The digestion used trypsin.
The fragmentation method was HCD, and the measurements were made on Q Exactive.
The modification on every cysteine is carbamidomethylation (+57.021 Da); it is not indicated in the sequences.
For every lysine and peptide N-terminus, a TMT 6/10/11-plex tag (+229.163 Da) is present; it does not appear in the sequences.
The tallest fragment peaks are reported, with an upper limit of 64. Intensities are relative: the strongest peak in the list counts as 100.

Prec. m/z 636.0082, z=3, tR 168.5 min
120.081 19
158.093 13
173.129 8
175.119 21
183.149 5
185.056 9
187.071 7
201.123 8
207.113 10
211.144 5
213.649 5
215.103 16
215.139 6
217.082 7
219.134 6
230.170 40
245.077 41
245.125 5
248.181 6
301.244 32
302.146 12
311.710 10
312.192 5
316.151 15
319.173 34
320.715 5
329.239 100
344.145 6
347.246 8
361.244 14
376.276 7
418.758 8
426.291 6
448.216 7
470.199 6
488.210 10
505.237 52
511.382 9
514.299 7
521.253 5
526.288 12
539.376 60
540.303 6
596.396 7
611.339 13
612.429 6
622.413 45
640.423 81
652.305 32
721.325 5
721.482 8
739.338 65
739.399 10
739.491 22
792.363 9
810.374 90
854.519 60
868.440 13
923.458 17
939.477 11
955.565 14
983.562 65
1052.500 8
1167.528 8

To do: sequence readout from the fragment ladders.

The 3+ precursor ion, m/z 636.0082, has neutral mass 1905.003 Da.

y series | from C-terminus | start H2O + H+ (19.018):
y1 175.119: +156.101 = R
y3 319.173: +144.054 = a gap that may be G + S (this step gives no order)
y4 448.216: +129.043 = E
y5 505.237: +57.021 = G
y6 652.305: +147.068 = F
y7 739.338: +87.033 = S
y8 810.374: +71.036 = A
y9 923.458: +113.084 = L/I
y10 1052.500: +129.042 = E
y11 1167.528: +115.028 = D
Gap between the last y ion and the whole peptide (MH+): 738.48 = unidentified residues

b fragments, read from the N-terminus, starting with one proton (1.007):
b1 329.239: +328.232 = V with the terminal +229.16
b2 426.291: +97.052 = P
b3 539.376: +113.085 = L/I
b4 640.423: +101.047 = T
b5 739.491: +99.068 = V
b6 854.519: +115.028 = D
b7 983.562: +129.043 = E

Reading, N- to C-terminus: VPLTVDELASFGE[144.054 Da]R (unresolved stretches are given as masses). I and L are not distinguished.

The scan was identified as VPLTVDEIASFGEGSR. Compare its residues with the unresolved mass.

GS weighs 144.053, for the gap of 144.054.
Whole peptide: calculated 1905.005 Da, measured 1905.003.

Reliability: 99%
Annotated peaks: 120.081 [F immonium]; 158.093 [y1-NH3]; 173.129 [int TV-CO]; 175.119 [y1]; 183.149 [int PL-CO]; 187.071 [int GE]; 201.123 [int TV]; 211.144 [int PL]; 215.103 [int VD]; 215.139 [int LT]; 217.082 [int DE-CO]; 230.170 [intact tag]; 245.077 [int DE]; 245.125 [y2-NH3]; 301.244 [a1]; 302.146 [y3-NH3]; 312.192 [int PLT]; 316.151 [int TVD]; 319.173 [y3]; 329.239 [b1]; 344.145 [int VDE]; 426.291 [b2]; 448.216 [y4]; 488.210 [y5-NH3]; 505.237 [y5]; 511.382 [a3]; 526.288 [int PLTVD]; 539.376 [b3]; 612.429 [a4]; 622.413 [b4-H2O]; 640.423 [b4]; 652.305 [y6]; 721.325 [y7-H2O]; 721.482 [b5-H2O]; 739.338 [y7]; 739.491 [b5]; 792.363 [y8-H2O]; 810.374 [y8]; 854.519 [b6]; 923.458 [y9]; 955.565 [a7]; 983.562 [b7]; 1052.500 [y10]; 1167.528 [y11]